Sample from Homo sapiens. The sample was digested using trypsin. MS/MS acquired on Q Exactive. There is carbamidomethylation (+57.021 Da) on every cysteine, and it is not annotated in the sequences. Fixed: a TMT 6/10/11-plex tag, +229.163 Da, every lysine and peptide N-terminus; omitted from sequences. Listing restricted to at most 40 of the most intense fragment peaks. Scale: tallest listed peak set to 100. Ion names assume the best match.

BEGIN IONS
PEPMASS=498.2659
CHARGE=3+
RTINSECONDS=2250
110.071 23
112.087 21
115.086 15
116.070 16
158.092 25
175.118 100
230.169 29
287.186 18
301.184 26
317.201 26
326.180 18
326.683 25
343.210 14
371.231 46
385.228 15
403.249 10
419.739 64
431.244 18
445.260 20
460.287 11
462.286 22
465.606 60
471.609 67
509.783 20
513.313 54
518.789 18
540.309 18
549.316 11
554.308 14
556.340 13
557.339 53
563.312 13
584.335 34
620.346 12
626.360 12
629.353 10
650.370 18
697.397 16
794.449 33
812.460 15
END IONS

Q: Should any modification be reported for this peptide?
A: Yes, it has phosphorylation on S6.

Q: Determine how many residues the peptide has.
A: The peptide has 11 residues.

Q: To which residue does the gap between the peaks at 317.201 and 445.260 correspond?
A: For a gap of 128.059, the match is glutamine (Q), with residue mass 128.059.

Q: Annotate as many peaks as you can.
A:
  112.087 imm. R-NH3
  158.092 y1-NH3+
  175.118 y1+
  230.169 whole tag
  301.184 b3++
  317.201 b1+
  385.228 b5++
  419.739 b6-H3PO4++
  445.260 b2+
  460.287 y4+
  465.606 parent-H3PO4+++
  518.789 b8-H3PO4++
  540.309 y5-NH3+
  554.308 b9-H3PO4++
  557.339 y5+
  584.335 b3-NH3+
  626.360 y6-H3PO4+
  697.397 y7-H3PO4+
  794.449 y8-H3PO4+

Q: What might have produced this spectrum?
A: SQRPAS[Phospho]PTAIR
Probability: 99%